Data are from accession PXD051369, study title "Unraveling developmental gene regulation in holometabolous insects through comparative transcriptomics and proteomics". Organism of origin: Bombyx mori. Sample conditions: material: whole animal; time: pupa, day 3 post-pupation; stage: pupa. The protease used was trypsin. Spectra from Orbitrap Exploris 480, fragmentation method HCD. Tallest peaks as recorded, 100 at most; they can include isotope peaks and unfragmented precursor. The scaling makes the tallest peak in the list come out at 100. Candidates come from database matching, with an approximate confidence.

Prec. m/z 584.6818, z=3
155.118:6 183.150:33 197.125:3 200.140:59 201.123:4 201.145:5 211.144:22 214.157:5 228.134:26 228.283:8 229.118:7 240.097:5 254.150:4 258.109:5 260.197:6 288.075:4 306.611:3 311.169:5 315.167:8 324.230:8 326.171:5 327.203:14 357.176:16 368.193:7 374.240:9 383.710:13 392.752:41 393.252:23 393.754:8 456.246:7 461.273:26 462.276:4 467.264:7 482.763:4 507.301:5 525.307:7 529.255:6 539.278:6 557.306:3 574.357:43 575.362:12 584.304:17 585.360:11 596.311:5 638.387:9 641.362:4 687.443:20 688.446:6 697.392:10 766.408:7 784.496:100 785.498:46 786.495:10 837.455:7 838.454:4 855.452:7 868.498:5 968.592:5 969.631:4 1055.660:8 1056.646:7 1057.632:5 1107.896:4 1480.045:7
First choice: NIVEQISALPILSNLK (99%)
Modified residues: none
Elemental formula: C79H138N20O24
Calculated mass: 1751.0193 Da
Mass error: +2.4 ppm
Residues the ladder does not order: N1-I2, Q5-I6, S7-A8, L15-K16
Labelled peaks:
mz,ion
260.197,y2
374.240,y3
461.273,y4
574.357,y5
687.443,y6
784.496,y7
392.752,y7++
1055.660,y10
228.134,b2
327.203,b3
456.246,b4
697.392,b6
855.452,b8
766.408,b7-H2O
837.455,b8-H2O
200.140,a2
183.150,internal LP-CO
201.123,internal IS
211.144,internal LP
229.118,internal VE
240.097,internal EQ-H2O
258.109,internal EQ
315.167,internal LSN
324.230,internal LPI
357.176,internal VEQ
525.307,internal PILSN
638.387,internal PILSNL
201.145,a2 M+1
393.252,y7++ M+1
393.754,y7++ M+2
462.276,y4 M+1
575.362,y5 M+1
688.446,y6 M+1
785.498,y7 M+1
786.495,y7 M+2
838.454,b8-H2O M+1